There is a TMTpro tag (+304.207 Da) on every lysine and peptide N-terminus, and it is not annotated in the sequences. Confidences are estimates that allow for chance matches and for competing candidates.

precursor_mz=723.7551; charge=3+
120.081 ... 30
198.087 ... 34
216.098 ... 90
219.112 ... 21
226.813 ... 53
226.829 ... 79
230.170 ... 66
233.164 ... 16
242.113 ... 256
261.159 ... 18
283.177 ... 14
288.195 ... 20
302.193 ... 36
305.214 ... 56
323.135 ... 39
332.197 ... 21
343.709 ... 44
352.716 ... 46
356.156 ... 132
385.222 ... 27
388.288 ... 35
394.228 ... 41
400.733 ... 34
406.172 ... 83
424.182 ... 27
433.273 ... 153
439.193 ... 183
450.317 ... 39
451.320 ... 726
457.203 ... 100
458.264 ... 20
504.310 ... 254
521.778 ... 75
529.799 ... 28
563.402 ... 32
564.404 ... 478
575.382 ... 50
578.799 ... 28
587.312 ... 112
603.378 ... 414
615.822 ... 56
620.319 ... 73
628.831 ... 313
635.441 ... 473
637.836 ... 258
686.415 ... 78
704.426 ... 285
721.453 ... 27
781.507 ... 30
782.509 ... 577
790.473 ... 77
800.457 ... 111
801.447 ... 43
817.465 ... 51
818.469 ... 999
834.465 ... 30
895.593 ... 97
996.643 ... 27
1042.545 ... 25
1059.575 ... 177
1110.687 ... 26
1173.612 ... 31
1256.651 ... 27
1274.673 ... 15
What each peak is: 120.081 = imm(F) | 198.087 = internal TN-H2O | 216.098 = internal TN | 219.112 = internal FA | 233.164 = internal LF-CO | 242.113 = internal P[+15.9949]Q | 261.159 = internal LF | 305.214 = whole tag | 332.197 = internal LFA | 356.156 = internal NP[+15.9949]Q | 433.273 = b1 | 451.320 = y1 | 457.203 = internal TNP[+15.9949]Q | 504.310 = b2 | 564.404 = y2 | 575.382 = a3 | 603.378 = b3 | 635.441 = y3 | 686.415 = b4-H2O | 704.426 = b4 | 782.509 = y4 | 790.473 = a5 | 800.457 = b5-H2O | 801.447 = b5-NH3 | 818.469 = b5 | 895.593 = y5 | 996.643 = y6 | 1042.545 = b7-NH3 | 1059.575 = b7 | 1110.687 = y7 | 1173.612 = b8 | 1256.651 = b9-H2O | 1274.673 = b9
Proposed peptide: QAVTNP[+15.9949]QNTLFAIK
Estimated probability: 65%

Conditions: Digestion of the proteins employed trypsin. The peptides were measured on Orbitrap Fusion Lumos.